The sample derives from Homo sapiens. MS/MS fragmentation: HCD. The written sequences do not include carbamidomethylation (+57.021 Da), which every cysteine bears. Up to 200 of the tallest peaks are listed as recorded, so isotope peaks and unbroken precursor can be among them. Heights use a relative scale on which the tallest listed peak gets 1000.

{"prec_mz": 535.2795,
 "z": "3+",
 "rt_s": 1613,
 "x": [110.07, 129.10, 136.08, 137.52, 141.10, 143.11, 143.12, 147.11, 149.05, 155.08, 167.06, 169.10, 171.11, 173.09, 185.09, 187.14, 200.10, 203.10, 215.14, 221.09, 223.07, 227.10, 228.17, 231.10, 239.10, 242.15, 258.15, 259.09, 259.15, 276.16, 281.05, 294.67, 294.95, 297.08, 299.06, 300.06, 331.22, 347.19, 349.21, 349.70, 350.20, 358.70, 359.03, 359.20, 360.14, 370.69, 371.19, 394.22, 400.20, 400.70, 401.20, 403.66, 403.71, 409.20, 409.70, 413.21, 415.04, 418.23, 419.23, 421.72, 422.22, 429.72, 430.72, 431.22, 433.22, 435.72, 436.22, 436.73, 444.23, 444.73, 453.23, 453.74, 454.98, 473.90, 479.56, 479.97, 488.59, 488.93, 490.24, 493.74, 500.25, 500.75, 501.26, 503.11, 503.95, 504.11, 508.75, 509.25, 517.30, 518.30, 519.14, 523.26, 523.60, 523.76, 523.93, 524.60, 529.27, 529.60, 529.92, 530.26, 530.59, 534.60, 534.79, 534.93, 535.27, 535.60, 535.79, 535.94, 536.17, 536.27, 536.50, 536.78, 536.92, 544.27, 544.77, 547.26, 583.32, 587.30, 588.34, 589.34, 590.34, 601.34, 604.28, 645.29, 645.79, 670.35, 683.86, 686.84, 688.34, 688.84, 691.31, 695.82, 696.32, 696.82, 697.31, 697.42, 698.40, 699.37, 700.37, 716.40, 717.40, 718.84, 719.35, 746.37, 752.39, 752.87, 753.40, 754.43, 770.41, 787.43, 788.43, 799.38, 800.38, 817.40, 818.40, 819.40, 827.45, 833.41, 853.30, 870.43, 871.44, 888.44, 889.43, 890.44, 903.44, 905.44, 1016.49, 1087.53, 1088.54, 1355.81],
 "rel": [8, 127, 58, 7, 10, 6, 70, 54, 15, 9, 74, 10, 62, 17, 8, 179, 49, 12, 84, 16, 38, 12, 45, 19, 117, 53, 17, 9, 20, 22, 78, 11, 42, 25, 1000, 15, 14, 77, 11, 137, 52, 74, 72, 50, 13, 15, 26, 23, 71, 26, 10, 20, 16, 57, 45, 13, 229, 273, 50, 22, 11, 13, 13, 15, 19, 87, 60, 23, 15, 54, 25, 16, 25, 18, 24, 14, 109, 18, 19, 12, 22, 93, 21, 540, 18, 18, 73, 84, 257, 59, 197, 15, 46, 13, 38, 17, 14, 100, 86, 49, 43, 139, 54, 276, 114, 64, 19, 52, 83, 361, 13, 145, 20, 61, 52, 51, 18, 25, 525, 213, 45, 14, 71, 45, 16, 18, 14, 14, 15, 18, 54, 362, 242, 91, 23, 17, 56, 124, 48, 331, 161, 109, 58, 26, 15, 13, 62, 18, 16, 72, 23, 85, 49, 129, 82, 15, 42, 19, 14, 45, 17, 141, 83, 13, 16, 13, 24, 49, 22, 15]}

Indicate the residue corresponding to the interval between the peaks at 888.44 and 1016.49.
Delta = 128.05; match: glutamine (Q) (residue mass 128.06).

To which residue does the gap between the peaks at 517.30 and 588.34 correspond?
Gap: 71.04 | Match: alanine (A) | Residue mass: 71.04

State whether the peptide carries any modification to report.
No modifications to list.

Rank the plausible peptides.
VKTEEETAQAVAAEK
Posterior probability: 99%

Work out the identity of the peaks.
147.11: y1; 276.16: y2; 347.19: y3; 418.23: y4; 517.30: y5; 259.15: y5++; 588.34: y6; 294.67: y6++; 716.40: y7; 358.70: y7++; 787.43: y8; 394.22: y8++; 688.84: y13++; 752.87: y14++; 228.17: b2; 587.30: b5; 817.40: b7; 409.20: b7++; 888.44: b8; 444.73: b8++; 1016.49: b9; 508.75: b9++; 1087.53: b10; 544.27: b10++; 129.10: y1-H2O; 258.15: y2-H2O; 699.37: y7-NH3; 349.70: y7-H2O++; 770.41: y8-NH3; 500.75: y10-NH3++; 799.38: b7-H2O; 400.20: b7-H2O++; 870.43: b8-H2O; 435.72: b8-H2O++; 242.15: int(AVA); 360.14: int(TEE); 371.19: int(VAAE); 350.20: y7-H2O++ iso1; 400.70: b7-H2O++ iso1; 401.20: b7-H2O++ iso2; 409.70: b7++ iso1; 419.23: y4 iso1; 436.22: b8-H2O++ iso1; 501.26: y10-NH3++ iso1; 509.25: b9++ iso1; 518.30: y5 iso1; 544.77: b10++ iso1; 589.34: y6 iso1; 590.34: y6 iso2; 700.37: y7-NH3 iso1; 717.40: y7 iso1; 800.38: b7-H2O iso1; 818.40: b7 iso1; 1088.54: b10 iso1